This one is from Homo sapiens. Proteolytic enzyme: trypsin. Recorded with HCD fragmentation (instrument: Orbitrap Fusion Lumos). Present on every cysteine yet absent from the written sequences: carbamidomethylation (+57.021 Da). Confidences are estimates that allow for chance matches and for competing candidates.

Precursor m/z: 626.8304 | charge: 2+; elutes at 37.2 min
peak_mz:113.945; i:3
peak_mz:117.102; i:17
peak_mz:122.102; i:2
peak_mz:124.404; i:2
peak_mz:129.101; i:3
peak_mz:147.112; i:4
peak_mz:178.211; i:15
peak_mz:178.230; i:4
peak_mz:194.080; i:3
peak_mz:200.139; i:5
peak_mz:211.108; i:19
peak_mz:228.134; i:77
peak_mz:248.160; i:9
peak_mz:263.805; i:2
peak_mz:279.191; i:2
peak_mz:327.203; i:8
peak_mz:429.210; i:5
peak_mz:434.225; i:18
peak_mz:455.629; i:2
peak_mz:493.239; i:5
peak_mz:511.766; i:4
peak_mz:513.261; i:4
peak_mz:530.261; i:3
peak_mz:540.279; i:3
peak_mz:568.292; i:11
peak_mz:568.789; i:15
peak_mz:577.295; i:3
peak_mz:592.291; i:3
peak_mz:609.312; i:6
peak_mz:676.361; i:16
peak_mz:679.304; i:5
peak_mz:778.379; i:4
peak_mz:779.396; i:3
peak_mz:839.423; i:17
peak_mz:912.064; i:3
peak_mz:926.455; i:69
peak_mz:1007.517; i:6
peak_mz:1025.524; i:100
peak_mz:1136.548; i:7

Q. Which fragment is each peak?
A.
mz,ion
129.101,y1-18
147.112,y1
200.139,a2
211.108,b2-17
228.134,b2
248.160,y2
327.203,b3
429.210,int K(+114.04)GE
434.225,y4
493.239,int SYK(+114.04)
513.261,y8^2+
568.292,y9-18^2+
568.789,y9-18^2+ isotope
577.295,b5
676.361,y5
839.423,y6
926.455,y7
1007.517,y8-18
1025.524,y8
1136.548,y9-17

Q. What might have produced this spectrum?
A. VQVSYK(+114.04)GETK
Estimated confidence: high, 99%